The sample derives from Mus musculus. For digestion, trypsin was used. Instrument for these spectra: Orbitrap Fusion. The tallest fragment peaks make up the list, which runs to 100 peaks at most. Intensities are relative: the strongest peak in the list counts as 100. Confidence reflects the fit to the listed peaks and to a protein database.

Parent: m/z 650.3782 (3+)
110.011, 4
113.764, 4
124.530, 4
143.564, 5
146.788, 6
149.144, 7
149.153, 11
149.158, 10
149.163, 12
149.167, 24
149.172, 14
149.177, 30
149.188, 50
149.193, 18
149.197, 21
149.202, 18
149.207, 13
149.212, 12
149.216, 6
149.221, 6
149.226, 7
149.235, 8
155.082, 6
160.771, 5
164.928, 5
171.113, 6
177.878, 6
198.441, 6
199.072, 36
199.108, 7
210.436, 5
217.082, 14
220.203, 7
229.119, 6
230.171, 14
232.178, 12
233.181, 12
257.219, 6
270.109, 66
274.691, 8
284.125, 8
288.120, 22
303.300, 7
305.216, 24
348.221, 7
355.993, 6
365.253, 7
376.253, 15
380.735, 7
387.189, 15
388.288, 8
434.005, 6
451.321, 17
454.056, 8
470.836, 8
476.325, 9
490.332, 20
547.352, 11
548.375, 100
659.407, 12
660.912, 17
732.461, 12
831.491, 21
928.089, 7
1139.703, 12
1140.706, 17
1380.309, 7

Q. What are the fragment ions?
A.
- 548.38: y2
- 270.11: b3-H2O
- 199.07: b2-H2O
- 305.22: whole tag
- 288.12: b3
- 831.49: y5
- 451.32: y1
- 660.91: y7²⁺
- 387.19: b4
- 217.08: b2
- 659.41: y3-H2O
- 732.46: int(ELGK[TMTpro])
- 547.35: int(GK[TMTpro]G)
- 274.69: y2²⁺
- 284.13: int(GPE)

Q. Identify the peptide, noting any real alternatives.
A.
1. DTAVELGK[TMTpro]GPEPK[TMTpro] 99%

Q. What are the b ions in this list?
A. b2, b3 and b4.

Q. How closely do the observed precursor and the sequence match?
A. The theoretical value, m/z 650.3782, yields a relative error of +0.1 ppm.

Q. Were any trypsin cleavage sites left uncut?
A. The sequence shows 1: after K8.

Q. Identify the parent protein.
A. Microtubule-associated protein 1A (Map1a, Q9QYR6), residues 1404 to 1416.